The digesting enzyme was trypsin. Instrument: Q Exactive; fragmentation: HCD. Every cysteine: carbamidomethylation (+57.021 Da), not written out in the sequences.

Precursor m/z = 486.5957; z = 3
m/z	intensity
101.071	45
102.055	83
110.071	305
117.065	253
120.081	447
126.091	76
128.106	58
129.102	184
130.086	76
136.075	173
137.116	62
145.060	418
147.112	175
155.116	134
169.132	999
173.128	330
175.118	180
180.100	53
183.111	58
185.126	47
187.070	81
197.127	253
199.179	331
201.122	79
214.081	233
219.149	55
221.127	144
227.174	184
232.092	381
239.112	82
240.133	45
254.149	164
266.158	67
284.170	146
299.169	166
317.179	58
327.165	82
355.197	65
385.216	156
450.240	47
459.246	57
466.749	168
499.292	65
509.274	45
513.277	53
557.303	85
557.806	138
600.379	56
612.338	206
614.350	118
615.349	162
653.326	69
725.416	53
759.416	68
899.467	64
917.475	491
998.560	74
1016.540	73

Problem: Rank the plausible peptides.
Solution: SGSLPVGTFVQTHK (high, 99%)

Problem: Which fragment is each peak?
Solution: Q immonium at 101.07, H immonium at 110.07, a2+ at 117.07, F immonium at 120.08, y1-H2O+ at 129.10, y1-NH3+ at 130.09, b2+ at 145.06, y1+ at 147.11, internal PV-CO at 169.13, internal SL-CO at 173.13, internal SL-H2O at 183.11, internal PV at 197.13, internal SL at 201.12, b3-H2O+ at 214.08, b3+ at 232.09, internal TH at 239.11, internal PVG at 254.15, y2-H2O+ at 266.16, y2+ at 284.17, b4-H2O+ at 327.17, internal GSLP at 355.20, y3+ at 385.22, y8-H2O++ at 450.24, y8++ at 459.25, y4+ at 513.28, y10++ at 557.30, y5+ at 612.34, y6+ at 759.42, y8-H2O+ at 899.47, y8+ at 917.48, y9-H2O+ at 998.56, y9+ at 1016.54

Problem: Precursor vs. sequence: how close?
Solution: Calculated m/z 486.5964 implies an error of -1.5 ppm.

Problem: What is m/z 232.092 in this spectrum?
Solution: At m/z 232.092 the ion is b3+, which denotes the first 3 residues (SGS), charge 1+.